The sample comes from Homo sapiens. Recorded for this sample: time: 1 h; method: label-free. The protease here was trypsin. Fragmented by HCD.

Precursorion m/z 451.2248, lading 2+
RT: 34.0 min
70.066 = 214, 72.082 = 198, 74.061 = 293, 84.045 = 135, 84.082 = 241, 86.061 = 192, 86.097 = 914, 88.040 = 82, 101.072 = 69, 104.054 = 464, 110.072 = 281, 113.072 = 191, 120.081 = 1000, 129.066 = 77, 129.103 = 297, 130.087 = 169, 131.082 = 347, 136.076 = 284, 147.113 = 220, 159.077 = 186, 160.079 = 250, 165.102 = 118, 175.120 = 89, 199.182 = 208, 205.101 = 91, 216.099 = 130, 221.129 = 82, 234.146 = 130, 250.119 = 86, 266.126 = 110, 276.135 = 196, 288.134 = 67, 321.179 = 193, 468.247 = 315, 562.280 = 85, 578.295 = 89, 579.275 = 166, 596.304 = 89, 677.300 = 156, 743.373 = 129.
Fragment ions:
y_1 +K: 147.113
y_2 +S: 234.146
y_3 +S: 321.179
y_4 +F: 468.247
y_5 +Q: 596.304
y_6 +F: 743.373
b_2 +GT: 159.077
y_1-H2O: 129.103
y_1-NH3: 130.087
y_5-H2O: 578.295
y_5-NH3: 579.275
b_3-H2O: 288.134
a_2: 131.082
T immonium: 74.061
Q-NH3 immonium: 84.045
K-NH3 immonium: 84.082
Q immonium: 101.072
F immonium: 120.081
Rank 1: GTFQFSSK
Reliability: high
Modified residues: none; Calculated monoisotopic mass: 900.4341 Da; Bond coverage: 6 of 7; Protein: Transcription factor PU.1 (SPI1, P17947); Residues: 197-204; Species: Homo sapiens; Measured neutral mass: 900.435 Da; Stretches of unproven order: G1-T2